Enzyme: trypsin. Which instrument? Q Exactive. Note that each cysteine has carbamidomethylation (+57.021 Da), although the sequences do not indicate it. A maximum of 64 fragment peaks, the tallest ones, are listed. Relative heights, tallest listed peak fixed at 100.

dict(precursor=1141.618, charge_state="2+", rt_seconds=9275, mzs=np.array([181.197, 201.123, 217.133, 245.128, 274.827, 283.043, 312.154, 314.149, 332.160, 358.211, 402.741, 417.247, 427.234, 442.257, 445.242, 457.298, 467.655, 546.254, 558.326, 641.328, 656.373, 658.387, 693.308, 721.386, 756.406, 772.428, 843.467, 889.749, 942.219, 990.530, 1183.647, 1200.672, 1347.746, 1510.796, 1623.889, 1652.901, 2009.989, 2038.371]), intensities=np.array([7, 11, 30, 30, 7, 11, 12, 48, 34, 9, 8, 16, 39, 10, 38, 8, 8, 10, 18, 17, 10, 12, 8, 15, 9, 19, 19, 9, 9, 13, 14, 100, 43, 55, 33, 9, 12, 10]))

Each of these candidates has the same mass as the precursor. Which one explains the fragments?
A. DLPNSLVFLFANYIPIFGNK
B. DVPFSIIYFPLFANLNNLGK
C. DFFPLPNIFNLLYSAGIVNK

DVPFSIIYFPLFANLNNLGK, labeled B.

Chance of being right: 99%
Interpreted peaks:
ion	m/z
internal-SI	201.123
internal-PF-CO	217.133
internal-PF	245.128
b3	312.154
internal-PFS-H2O	314.149
internal-PFS	332.160
internal-FPL	358.211
internal-PFSI	445.242
b5	546.254
internal-PFSII	558.326
b6-H2O	641.328
internal-PLFANL	656.373
y6	658.387
internal-PFSIIY	721.386
b7	772.428
y8	843.467
y9	990.530
y11-NH3	1183.647
y11	1200.672
y12	1347.746
b13	1510.796
y14	1623.889